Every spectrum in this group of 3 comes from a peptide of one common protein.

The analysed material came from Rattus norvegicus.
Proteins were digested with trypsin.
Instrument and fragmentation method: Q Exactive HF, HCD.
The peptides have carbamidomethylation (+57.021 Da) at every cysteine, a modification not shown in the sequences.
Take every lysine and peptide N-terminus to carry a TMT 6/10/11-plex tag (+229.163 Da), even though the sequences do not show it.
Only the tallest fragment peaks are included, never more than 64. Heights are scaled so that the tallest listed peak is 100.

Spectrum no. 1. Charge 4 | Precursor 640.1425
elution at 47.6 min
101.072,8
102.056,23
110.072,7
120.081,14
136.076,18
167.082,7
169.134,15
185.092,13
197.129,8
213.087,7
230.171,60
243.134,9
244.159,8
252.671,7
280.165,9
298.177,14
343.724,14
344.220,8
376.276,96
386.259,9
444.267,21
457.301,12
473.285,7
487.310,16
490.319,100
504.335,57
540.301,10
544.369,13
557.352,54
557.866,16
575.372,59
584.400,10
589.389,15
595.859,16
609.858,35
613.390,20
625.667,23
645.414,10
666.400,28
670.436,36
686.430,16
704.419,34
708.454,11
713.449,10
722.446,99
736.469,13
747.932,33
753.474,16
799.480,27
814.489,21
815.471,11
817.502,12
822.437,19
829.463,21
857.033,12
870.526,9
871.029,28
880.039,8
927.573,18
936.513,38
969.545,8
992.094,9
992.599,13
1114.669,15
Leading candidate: VDIIETSVKPSILEAQK (99%)
Marked peaks:
mz,ion
101.072,Imm-Q
102.056,Imm-E
167.082,int PS-H2O
185.092,int PS
230.171,intact tag
243.134,int IE
244.159,y2-NH3++
252.671,y2++
280.165,int PSI-H2O
298.177,int PSI
376.276,y1
444.267,b2
487.310,y2-NH3
504.335,y2
540.301,int PSILE
544.369,int SVK
557.352,b3
575.372,y3
645.414,int TSVK
670.436,b4
704.419,y4
722.446,b9++
736.469,y9++
799.480,b5
814.489,b11++
817.502,y5
871.029,b12++
880.039,y12++
927.573,b13++
969.545,b7-H2O
992.094,b14++
992.599,y14-NH3++
1114.669,y8

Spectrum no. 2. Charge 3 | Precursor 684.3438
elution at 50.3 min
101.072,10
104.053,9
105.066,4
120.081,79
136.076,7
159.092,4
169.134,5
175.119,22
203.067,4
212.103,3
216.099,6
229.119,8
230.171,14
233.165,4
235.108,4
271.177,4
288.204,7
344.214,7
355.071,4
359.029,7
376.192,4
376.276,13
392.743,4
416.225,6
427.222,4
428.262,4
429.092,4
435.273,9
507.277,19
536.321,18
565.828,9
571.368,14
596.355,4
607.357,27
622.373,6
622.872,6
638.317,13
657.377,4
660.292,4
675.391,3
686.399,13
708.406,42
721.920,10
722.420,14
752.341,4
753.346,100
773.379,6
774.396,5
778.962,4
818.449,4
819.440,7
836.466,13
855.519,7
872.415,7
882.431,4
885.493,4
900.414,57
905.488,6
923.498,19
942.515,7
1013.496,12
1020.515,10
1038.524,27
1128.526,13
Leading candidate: NYMDFLDSQTATFIR (99%)
Marked peaks:
mz,ion
101.072,Imm-Q
104.053,Imm-M
120.081,Imm-F
136.076,Imm-Y
175.119,y1
203.067,int DS
216.099,int SQ
229.119,int LD
230.171,intact tag
271.177,y2-NH3
288.204,y2
344.214,b1
435.273,y3
507.277,b2
536.321,y4
607.357,y5
638.317,b3
708.406,y6
753.346,b4
818.449,y7-H2O
819.440,y7-NH3
836.466,y7
872.415,a5
900.414,b5
905.488,y8-H2O
923.498,y8
1013.496,b6
1020.515,y9-H2O
1038.524,y9
1128.526,b7

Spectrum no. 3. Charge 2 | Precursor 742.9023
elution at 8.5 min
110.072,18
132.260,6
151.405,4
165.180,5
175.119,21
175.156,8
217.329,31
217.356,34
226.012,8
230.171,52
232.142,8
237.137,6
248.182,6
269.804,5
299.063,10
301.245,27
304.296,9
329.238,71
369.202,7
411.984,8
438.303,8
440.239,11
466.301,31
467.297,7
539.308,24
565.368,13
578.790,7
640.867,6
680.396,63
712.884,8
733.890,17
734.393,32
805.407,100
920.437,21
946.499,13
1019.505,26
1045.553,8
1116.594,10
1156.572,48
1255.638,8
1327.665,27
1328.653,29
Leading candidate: VHVDHEVAHGR (99%)
Marked peaks:
mz,ion
110.072,Imm-H
175.119,y1
230.171,intact tag
232.142,y2
237.137,int HV
301.245,a1
329.238,b1
369.202,y3
438.303,a2
440.239,y4
466.301,b2
539.308,y5
565.368,b3
578.790,y10++
680.396,b4
733.890,parent-H2O++
734.393,parent-NH3++
805.407,y7
920.437,y8
946.499,b6
1019.505,y9
1116.594,b8
1156.572,y10

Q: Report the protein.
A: Elongator complex protein 1 (Elp1, Q8VHU4).

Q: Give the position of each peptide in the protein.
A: VDIIETSVKPSILEAQK (1101-1117), NYMDFLDSQTATFIR (1118-1132), VHVDHEVAHGR (1150-1160).

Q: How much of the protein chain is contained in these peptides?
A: They cover 43 of 1331 residues (3%).